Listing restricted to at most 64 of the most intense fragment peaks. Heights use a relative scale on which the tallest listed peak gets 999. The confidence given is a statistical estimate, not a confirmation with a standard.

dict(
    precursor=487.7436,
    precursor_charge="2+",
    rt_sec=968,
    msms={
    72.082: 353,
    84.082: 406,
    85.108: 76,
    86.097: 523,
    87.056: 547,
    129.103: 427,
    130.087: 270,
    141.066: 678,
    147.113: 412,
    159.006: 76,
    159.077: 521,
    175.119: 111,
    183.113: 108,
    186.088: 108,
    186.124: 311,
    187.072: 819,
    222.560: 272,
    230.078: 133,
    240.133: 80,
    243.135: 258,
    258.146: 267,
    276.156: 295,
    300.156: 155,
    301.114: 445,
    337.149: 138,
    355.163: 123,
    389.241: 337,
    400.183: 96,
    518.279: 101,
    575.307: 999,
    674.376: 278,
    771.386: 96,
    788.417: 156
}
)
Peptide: AN(+0.98)NVGELEK
ID confidence: 0.98
Not ruled out: nothing close
Elemental formula: C40H67N11O17 | Monoisotopic mass: 973.4716 Da | Precursor neutral mass: 973.473 Da | Order not fixed by the main ion series: A1-N2
Peak assignments:
| m/z | ion |
|---|---|
| 575.307 | y5 |
| 187.072 | b2 |
| 87.056 | Imm-N |
| 86.097 | Imm-L/I |
| 159.077 | a2 |
| 301.114 | b3 |
| 129.103 | y1-H2O |
| 147.113 | y1 |
| 84.082 | Imm-K-NH3 |
| 72.082 | Imm-V |
| 389.241 | y3 |
| 276.156 | y2 |
| 674.376 | y6 |
| 130.087 | y1-NH3 |
| 258.146 | y2-H2O |
| 243.135 | EL internal |
| 788.417 | y7 |
| 300.156 | GEL internal |
| 230.078 | N(+0.98)N internal |
| 518.279 | y4 |
| 400.183 | b4 |
| 771.386 | y7-NH3 |

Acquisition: Peptides were generated by digestion with trypsin. The experiment used HCD for fragmentation.